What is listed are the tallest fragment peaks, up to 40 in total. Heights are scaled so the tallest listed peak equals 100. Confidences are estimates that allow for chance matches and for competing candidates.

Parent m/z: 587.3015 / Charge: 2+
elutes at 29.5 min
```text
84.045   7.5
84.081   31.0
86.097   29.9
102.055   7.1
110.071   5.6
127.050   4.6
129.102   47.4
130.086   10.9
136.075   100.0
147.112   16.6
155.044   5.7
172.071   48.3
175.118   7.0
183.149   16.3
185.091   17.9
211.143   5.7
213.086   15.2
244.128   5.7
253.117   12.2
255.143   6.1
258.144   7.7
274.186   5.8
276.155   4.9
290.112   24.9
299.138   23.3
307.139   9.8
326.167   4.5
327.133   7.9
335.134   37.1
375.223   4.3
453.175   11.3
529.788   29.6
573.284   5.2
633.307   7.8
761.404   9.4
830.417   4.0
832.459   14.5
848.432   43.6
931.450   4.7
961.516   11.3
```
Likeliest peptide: DPISKEEVEK - 99%
Calculated monoisotopic mass: 1172.5925 Da
Bonds covered: 8 of 9
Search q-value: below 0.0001
Protein: TraB domain-containing protein (MEDL_27325, A0A8S3RWN0)
Position in protein: 224-233
Order not shown by the fragments: none
Identified fragments: 147.112 is y1 | 276.155 is y2 | 375.223 is y3 | 633.307 is y5 | 761.404 is y6 | 848.432 is y7 | 961.516 is y8 | 529.788 is y9++ | 213.086 is b2 | 326.167 is b3 | 129.102 is y1-H2O | 130.086 is y1-NH3 | 258.144 is y2-H2O | 830.417 is y7-H2O | 185.091 is a2 | 84.045 is E-H2O immonium | 84.081 is K-NH3 immonium | 86.097 is L/I immonium | 102.055 is E immonium

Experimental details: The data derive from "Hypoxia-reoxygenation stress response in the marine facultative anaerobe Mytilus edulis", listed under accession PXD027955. Biological source: Mytilus edulis. Sample conditions: material: digestive gland mitochondria; extract: phosphoprotein enrichment; treatment: hypoxia-reoxygenation (10 min anoxia, 15 min reoxygenation). The digest was prepared with trypsin. The instrument was Q Exactive.